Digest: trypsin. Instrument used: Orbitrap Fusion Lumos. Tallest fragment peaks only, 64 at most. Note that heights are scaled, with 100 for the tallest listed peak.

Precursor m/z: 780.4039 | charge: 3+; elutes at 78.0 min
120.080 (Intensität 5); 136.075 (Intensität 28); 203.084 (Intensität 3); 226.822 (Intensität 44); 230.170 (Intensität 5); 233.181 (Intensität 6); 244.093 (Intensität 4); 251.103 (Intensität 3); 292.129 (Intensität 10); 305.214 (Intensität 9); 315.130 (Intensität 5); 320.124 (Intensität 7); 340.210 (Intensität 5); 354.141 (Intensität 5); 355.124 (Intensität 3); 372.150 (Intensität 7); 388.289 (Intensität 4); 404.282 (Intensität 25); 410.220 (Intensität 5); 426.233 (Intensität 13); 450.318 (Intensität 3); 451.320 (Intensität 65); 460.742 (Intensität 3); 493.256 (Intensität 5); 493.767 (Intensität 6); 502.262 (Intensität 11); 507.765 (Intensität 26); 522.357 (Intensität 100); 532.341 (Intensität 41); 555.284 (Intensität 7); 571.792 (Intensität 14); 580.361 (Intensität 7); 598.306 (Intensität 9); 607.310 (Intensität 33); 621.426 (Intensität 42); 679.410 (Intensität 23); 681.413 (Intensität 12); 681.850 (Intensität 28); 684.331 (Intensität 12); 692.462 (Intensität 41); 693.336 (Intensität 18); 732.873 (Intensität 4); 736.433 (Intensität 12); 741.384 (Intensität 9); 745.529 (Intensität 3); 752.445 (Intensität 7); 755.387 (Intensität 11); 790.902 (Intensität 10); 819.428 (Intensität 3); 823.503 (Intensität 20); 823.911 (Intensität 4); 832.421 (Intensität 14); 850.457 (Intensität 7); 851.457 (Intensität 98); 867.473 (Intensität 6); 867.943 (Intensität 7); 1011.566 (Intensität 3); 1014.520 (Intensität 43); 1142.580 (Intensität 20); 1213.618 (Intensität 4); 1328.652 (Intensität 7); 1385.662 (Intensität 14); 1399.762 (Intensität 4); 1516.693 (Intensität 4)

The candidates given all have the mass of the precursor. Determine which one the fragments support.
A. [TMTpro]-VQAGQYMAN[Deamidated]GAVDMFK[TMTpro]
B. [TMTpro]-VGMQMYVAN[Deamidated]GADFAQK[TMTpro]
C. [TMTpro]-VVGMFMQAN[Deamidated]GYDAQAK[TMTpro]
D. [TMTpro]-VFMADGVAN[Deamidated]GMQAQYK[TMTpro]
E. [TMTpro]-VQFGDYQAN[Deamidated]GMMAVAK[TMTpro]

Option E, [TMTpro]-VQFGDYQAN[Deamidated]GMMAVAK[TMTpro]. Matched fragment ions of the b and y series: 3 for A, 4 for B, 3 for C, 2 for D and 17 for E.

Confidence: near certain
Marked peaks: Imm-F = 120.080; Imm-Y = 136.075; MA internal = 203.084; AN[Deamidated]G internal = 244.093; YQ internal = 292.129; intact tag = 305.214; QAN[Deamidated] internal = 315.130; FGD internal = 320.124; QAN[Deamidated]G internal = 372.150; b1 = 404.282; y1 = 451.320; y2 = 522.357; b2 = 532.341; y8-NH3++ = 555.284; y3 = 621.426; b3 = 679.410; y4 = 692.462; b4 = 736.433; y5 = 823.503; b5 = 851.457; y7 = 1011.566; b6 = 1014.520; b7 = 1142.580; b8 = 1213.618; b9 = 1328.652; b10 = 1385.662; b11 = 1516.693